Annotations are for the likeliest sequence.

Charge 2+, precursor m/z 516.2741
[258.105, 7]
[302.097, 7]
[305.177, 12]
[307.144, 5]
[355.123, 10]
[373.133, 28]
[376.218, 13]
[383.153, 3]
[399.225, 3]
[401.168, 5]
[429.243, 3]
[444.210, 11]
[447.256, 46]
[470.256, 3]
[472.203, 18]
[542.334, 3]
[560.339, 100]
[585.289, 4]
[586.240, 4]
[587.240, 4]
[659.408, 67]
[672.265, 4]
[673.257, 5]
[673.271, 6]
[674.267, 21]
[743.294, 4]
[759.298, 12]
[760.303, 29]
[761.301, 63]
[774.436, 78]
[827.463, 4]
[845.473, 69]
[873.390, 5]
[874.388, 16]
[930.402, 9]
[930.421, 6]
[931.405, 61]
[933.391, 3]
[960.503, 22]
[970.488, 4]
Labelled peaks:
ion	m/z
y(6)	560.34
y(8)	774.44
y(9)	845.47
y(7)	659.41
y(5)	447.26
b(4)	373.13
y(10)	960.50
b(5)	472.20
y(4)	376.22
a(5)	444.21
b(4)-H2O	355.12
b(3)	258.11
int DAD	302.10
int DADV	401.17
b(6)	585.29
y(9)-H2O	827.46
y(5)-H2O	429.24
y(6)-H2O	542.33
int ADVI	399.23
Sequences that fit:
1. ADADVIAAGTK (99%)
Modified residues: none
Formula: C43H74N12O17
Calculated monoisotopic mass: 1030.5295 Da
Mass error: +4.0 ppm
Cleavages seen: 7 of 10
From protein: Glyoxylate reductase (NEF87_002044, A0ABY6HQJ2)
Residues: 58-68
Measured neutral mass: 1030.534 Da
Stretches of unproven order: A8-K11

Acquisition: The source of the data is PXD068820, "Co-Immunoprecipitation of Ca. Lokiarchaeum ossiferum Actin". The sample was taken from Candidatus Lokiarchaeum ossiferum. Experimental condition: material: formaldehyde-crosslinked cell lysate; treatment: IgG beads (control); extract: immunoprecipitation, on-bead digest. Protease used: trypsin. The instrument was timsTOF HT.